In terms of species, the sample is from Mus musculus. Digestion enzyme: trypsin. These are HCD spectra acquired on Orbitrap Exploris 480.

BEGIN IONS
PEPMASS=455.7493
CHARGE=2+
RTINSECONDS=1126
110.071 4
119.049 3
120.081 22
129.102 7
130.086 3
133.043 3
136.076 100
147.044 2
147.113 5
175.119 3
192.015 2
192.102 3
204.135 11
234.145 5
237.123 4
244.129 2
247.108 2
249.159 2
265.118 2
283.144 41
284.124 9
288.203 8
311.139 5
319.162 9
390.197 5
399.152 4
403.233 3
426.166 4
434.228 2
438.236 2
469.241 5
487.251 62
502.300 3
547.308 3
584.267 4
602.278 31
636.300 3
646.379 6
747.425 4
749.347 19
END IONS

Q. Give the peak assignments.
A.
m/z 147.113: y1 +K
m/z 234.145: y2 +S
m/z 434.228: y4 +AE
m/z 547.308: y5 +L
m/z 646.379: y6 +V
m/z 747.425: y7 +T
m/z 265.118: b2 +YT
m/z 129.102: y1-H2O
m/z 130.086: y1-NH3
m/z 247.108: b2-H2O
m/z 237.123: a2
m/z 136.076: imm(Y)

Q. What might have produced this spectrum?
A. YTVLAESK - almost certain, 99%